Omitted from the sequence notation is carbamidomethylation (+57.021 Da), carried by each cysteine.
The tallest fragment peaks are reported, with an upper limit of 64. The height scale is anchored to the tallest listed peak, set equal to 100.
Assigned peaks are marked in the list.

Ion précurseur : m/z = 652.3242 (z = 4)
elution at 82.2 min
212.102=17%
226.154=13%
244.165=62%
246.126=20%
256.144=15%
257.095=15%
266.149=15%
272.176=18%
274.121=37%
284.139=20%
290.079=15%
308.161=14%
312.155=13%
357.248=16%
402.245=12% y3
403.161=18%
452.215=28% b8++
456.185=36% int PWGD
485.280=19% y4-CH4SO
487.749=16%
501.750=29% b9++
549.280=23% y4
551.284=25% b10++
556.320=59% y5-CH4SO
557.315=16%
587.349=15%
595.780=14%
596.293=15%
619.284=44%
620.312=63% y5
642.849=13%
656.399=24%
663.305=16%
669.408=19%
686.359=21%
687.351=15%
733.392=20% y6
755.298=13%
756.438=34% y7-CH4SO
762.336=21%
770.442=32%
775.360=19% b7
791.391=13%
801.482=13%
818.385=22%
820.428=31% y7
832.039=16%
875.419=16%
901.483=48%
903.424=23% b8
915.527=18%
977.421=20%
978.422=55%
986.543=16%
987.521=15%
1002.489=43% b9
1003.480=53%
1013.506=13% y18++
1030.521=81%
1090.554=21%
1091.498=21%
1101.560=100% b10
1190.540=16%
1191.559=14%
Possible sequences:
- IGLCHGHQVVPWGDTESLAM(ox)VQR (probable, 90%)
Modifications: oxidation on M20; Error: +5.6 ppm; Backbone bonds with an ion: 10 of 22

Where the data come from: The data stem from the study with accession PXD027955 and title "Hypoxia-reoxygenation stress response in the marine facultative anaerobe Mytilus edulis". The sample was sourced from Mytilus edulis. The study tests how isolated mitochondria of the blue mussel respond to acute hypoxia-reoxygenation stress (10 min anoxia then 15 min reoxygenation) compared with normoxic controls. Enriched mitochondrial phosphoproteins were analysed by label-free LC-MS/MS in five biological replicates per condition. Conditions of this sample: material: digestive gland mitochondria; extract: phosphoprotein enrichment; treatment: normoxic control. Enzyme used for proteolysis: trypsin. Instrument = Q Exactive.